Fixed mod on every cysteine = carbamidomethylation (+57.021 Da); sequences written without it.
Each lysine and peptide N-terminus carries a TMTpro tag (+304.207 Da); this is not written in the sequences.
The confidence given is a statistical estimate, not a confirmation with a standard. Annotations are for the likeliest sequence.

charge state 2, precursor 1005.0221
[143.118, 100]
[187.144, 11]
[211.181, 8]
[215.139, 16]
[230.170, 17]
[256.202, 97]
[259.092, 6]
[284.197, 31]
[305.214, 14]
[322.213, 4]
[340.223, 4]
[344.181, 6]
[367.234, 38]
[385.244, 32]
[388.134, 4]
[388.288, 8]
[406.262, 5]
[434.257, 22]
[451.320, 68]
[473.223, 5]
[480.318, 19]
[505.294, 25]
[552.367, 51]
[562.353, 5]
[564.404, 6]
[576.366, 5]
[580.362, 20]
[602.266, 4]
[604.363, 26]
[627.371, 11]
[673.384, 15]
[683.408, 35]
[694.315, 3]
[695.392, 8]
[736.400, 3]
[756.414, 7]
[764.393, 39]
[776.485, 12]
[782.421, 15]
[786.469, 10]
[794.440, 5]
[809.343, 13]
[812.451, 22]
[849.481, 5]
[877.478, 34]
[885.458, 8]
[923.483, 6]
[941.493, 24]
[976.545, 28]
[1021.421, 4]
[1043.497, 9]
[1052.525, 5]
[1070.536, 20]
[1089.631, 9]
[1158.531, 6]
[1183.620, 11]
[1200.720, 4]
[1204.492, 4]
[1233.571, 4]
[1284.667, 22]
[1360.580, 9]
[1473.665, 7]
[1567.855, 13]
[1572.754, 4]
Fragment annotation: 451.320 = y(1) +K | 564.404 = y(2) +L | 776.485 = y(4) +PD | 1200.720 = y(8) | 694.315 = b(3) +CND | 809.343 = b(4) +D | 1021.421 = b(6) +PD | 1233.571 = b(8) +VL | 764.393 = y(11)-NH3²⁺ | 305.214 = tag ion
Peptide: CNDDPDVLPDLK
Estimated confidence: 30%

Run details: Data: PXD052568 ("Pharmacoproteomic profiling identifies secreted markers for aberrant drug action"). The sample was prepared from Homo sapiens. Recorded for this sample: strain: HepaRG. Protease for the digest: trypsin.